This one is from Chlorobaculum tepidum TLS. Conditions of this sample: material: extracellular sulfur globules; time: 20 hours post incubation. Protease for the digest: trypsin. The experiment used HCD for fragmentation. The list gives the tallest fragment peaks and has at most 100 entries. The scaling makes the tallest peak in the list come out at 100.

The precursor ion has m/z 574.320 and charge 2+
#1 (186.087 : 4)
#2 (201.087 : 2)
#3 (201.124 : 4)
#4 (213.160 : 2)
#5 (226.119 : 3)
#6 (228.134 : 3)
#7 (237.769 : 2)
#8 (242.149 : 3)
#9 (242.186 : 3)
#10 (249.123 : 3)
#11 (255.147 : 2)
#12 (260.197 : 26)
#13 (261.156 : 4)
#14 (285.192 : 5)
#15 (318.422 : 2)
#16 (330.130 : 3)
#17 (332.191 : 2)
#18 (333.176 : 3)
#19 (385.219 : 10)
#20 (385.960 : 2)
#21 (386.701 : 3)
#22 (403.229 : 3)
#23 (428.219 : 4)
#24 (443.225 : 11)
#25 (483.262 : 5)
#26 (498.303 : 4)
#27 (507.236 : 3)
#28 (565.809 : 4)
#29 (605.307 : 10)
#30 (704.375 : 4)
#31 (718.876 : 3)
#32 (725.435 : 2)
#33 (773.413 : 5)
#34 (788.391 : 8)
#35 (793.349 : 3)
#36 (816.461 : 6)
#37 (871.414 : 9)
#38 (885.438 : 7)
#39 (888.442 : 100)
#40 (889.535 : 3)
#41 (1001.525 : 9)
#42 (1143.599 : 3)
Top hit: RLDISTSDIK
Reliability: very strong, 99%
PTMs: none
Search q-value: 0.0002
Species: Chlorobaculum tepidum
Precursor neutral mass: 1146.625 Da
Annotated peaks: 260.197: y2; 385.219: b3; 498.303: b4; 773.413: b7; 888.442: b8; 1001.525: b9; 242.186: y2-H2O; 871.414: b8-NH3; 565.809: parent-NH3++; 201.124: internal IS